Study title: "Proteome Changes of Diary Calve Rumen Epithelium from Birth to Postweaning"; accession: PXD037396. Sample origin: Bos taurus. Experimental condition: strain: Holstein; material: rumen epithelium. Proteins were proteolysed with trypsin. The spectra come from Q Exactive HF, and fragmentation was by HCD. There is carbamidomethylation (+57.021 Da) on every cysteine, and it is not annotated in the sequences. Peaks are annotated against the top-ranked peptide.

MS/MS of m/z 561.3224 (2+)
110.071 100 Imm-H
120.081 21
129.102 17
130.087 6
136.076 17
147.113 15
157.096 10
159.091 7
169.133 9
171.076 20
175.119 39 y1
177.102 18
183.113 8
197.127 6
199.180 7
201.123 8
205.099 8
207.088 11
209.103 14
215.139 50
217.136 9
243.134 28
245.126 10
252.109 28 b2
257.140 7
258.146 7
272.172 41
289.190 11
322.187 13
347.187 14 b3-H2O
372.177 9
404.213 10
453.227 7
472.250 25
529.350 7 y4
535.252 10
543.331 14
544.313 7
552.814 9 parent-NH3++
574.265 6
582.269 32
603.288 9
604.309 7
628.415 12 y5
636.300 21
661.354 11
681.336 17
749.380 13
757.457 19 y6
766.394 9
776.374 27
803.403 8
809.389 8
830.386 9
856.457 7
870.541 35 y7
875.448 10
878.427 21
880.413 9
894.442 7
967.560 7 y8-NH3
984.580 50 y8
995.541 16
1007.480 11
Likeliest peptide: HNLEVLIQR (80%); alternatively HNLEIVIQR (15%)
Precursor neutral mass: 1120.630 Da
Apparently also in the isolation window: LEELTMDAAK [z=2] - 147.11 [y1], 243.13 [b2], 289.19 [y3], 372.18 [b3], 404.21 [y4], 535.25 [y5], 636.30 [y6], 878.43 [y8]